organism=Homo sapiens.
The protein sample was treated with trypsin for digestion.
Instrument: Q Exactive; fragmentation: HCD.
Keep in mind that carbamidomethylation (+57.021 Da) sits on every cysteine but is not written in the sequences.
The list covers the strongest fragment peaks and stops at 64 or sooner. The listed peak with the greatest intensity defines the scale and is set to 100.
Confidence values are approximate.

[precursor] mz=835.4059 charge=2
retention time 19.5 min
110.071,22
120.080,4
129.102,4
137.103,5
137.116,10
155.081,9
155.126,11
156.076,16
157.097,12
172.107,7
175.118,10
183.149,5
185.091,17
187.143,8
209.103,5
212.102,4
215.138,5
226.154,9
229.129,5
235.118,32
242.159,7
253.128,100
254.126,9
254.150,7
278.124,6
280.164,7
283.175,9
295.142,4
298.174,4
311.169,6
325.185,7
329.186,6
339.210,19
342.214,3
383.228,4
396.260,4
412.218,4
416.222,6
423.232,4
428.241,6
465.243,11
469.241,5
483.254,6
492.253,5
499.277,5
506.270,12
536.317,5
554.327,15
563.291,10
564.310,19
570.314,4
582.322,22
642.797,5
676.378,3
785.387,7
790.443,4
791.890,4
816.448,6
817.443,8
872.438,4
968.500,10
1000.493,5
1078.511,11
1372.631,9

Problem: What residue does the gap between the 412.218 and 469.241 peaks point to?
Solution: The distance between the peaks is 57.023, which fits the residue mass of glycine (G), 57.021.

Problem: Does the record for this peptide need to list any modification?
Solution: Yes. Reportable: a heavy SILAC label on K19.

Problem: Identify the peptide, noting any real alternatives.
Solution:
1. SPLGGGGGSGASSQAACLK[Label:13C(6)15N(2)], secure

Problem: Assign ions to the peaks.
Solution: 137.116 -> y1-H2O; 155.126 -> y1; 157.097 -> a2; 185.091 -> b2; 280.164 -> b3-H2O; 298.174 -> b3; 412.218 -> b5; 428.241 -> y3; 469.241 -> b6; 499.277 -> y4; 570.314 -> y5; 791.890 -> y18^2; 872.438 -> y8; 1000.493 -> y10; 1372.631 -> y16